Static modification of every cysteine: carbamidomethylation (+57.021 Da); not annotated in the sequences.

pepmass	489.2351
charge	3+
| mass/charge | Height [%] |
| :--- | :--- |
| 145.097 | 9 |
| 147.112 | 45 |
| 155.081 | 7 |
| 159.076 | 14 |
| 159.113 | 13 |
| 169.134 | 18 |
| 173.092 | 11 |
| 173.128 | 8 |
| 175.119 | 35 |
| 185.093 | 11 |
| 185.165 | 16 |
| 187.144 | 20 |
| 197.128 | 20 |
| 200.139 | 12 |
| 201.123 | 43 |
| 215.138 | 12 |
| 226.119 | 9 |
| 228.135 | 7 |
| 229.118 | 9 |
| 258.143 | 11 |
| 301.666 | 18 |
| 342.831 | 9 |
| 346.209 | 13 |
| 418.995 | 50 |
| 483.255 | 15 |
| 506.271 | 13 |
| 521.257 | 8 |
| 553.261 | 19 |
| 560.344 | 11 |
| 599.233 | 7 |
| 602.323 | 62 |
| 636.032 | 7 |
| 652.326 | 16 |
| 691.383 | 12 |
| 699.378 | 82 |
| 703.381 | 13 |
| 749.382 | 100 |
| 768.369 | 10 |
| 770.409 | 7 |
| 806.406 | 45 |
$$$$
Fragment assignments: 175.119 y1 | 602.323 y5 | 301.666 y5^2 | 699.378 y6 | 770.409 y7 | 185.093 b2 | 599.233 b6
Top hit: SPDSDPPAPPQTTR
Probability correct: 0.90
Mods: none | Theoretical neutral mass: 1464.6845 Da | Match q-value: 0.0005 | From protein: Mediator of RNA polymerase II transcription subunit 13 (let-19, Q93442) | Residues: 295-308 | Taxon: Caenorhabditis elegans | Neutral mass: 1464.683 Da | Stretches of unproven order: S1-P2, D3-P6, P10-T13

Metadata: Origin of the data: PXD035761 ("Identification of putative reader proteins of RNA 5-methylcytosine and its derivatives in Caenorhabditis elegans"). Organism(s): Caenorhabditis elegans. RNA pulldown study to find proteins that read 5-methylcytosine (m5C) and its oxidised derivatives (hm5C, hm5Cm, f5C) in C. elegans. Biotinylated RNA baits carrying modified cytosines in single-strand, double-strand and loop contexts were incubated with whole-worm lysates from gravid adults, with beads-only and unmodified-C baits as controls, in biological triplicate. The sample: material: whole worm lysate, RNA bait pulldown; time: gravid adult; medium: NGM plates with E. coli HB101. Proteolysis was carried out with trypsin. What were the spectra measured on? Q Exactive. The software merged each recognised isotope cluster into one peak at charge 1.